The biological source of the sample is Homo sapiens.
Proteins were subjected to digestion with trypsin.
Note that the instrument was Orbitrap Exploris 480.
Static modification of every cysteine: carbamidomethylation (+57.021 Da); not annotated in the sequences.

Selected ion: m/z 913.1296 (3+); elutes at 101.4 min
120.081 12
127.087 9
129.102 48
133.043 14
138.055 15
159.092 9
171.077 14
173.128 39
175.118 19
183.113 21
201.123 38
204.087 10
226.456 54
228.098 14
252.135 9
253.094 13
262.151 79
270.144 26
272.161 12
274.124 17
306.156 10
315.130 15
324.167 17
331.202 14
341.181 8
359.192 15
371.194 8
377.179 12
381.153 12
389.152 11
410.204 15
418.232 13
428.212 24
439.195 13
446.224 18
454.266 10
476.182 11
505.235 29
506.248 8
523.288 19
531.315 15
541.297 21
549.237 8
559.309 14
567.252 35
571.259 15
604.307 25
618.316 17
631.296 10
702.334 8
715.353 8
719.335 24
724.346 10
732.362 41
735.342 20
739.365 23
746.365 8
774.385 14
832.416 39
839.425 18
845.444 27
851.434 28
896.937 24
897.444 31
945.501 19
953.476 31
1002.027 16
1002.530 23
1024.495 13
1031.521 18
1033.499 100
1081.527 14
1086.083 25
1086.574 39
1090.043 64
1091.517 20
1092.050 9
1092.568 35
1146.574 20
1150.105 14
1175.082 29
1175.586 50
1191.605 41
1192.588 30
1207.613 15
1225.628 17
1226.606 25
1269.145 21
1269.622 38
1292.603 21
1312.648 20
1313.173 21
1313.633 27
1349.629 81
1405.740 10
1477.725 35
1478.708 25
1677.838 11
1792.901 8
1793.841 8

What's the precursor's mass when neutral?
The neutral mass is 2736.367 Da, from (m/z − 1.00728) × 3.

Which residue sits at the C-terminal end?
R = arginine.

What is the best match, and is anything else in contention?
1. LSSTGLICIDSLKGTCWLNIQDSR, 99%

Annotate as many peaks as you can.
- 175.118: y1
- 262.151: y2
- 377.179: y3
- 505.235: y4
- 618.316: y5
- 732.362: y6
- 845.444: y7
- 1031.521: y8
- 1292.603: y10
- 1349.629: y11
- 1477.725: y12
- 739.365: y12^2
- 1677.838: y14
- 839.425: y14^2
- 896.937: y15^2
- 953.476: y16^2
- 1033.499: y17^2
- 1090.043: y18^2
- 1146.574: y19^2
- 1175.082: y20^2
- 1225.628: y21^2
- 1269.145: y22^2
- 1312.648: y23^2
- 201.123: b2
- 446.224: b5
- 559.309: b6
- 832.416: b8
- 945.501: b9
- 1024.495: y17-H2O^2
- 1081.527: y18-NH3^2
- 183.113: b2-H2O
- 270.144: b3-H2O
- 371.194: b4-H2O
- 428.212: b5-H2O
- 541.297: b6-H2O
- 173.128: a2
- 418.232: a5
- 531.315: a6
- 272.161: int. TGL
- 274.124: int. IC
- 359.192: int. STGL
- 389.152: int. CID
- 476.182: int. CIDS
- 133.043: imm C(cam)
- 159.092: imm W
- 897.444: y15^2+i
- 1175.586: y20^2+i

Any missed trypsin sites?
1 in total, after K13.